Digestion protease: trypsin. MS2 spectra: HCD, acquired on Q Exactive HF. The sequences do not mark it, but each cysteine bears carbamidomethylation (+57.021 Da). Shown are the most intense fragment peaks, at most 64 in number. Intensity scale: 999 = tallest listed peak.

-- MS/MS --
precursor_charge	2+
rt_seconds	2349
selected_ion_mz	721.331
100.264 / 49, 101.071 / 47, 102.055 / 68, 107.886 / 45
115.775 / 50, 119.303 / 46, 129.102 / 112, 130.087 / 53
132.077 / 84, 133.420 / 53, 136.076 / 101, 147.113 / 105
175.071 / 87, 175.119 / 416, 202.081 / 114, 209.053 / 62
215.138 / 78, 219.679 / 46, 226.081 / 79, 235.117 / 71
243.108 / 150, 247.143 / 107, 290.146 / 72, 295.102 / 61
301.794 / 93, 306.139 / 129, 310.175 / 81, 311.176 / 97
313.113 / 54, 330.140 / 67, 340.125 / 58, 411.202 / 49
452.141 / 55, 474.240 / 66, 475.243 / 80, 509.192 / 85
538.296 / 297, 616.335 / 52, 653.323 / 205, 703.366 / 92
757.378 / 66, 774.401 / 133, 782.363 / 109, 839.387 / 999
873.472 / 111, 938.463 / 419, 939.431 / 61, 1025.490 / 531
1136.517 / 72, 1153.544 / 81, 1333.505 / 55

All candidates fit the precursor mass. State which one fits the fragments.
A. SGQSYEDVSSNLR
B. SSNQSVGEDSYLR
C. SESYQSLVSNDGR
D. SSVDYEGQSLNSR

Best fit: B
Series b and y, matched ions: 1 for A, 9 for B, 1 for C and 2 for D.

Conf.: 0.99
Annotation: {"175.119": "y1 +R", "538.296": "y4 +SYL", "653.323": "y5 +D", "782.363": "y6 +E", "839.387": "y7 +G", "938.463": "y8 +V", "1025.490": "y9 +S", "1153.544": "y10 +Q", "175.071": "b2 +SS", "1136.517": "y10-NH3", "202.081": "internal SN", "243.108": "internal NQ", "330.140": "internal SNQ", "101.071": "immonium Q", "102.055": "immonium E", "136.076": "immonium Y"}